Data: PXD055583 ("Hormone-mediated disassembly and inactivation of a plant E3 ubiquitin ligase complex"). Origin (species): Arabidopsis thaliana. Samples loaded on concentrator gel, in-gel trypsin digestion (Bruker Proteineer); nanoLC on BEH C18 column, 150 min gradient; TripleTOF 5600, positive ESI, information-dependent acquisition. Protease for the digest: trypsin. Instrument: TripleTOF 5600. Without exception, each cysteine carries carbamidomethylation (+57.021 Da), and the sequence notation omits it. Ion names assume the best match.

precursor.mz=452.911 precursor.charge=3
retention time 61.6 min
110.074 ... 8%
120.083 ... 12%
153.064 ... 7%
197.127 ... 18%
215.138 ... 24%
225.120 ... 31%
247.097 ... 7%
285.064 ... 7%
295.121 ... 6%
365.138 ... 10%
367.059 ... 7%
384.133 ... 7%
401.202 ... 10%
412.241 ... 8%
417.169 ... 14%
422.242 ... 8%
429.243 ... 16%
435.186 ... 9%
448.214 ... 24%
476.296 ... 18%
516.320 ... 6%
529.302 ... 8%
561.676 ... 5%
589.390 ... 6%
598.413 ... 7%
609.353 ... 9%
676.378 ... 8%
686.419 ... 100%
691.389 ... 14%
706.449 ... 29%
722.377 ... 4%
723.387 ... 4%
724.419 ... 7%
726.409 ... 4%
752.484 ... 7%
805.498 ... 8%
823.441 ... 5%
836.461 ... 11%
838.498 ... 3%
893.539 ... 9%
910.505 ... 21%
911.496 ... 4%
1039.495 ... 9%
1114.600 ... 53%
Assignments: 686.419 y6, 412.241 y7++, 910.505 y8, 529.302 y9++, 1114.600 y10, 225.120 b2-H2O, 215.138 a2, 110.074 imm(H), 120.083 imm(F)
Top candidate: EIGFSHPITISR
How sure: 90%
Formula: C61H97N17O18
Explained intensity: 45%
Cleavages seen: 5 of 11
Precursor neutral mass: 1355.711 Da
Order not shown by the fragments: E1-I2, P7-R12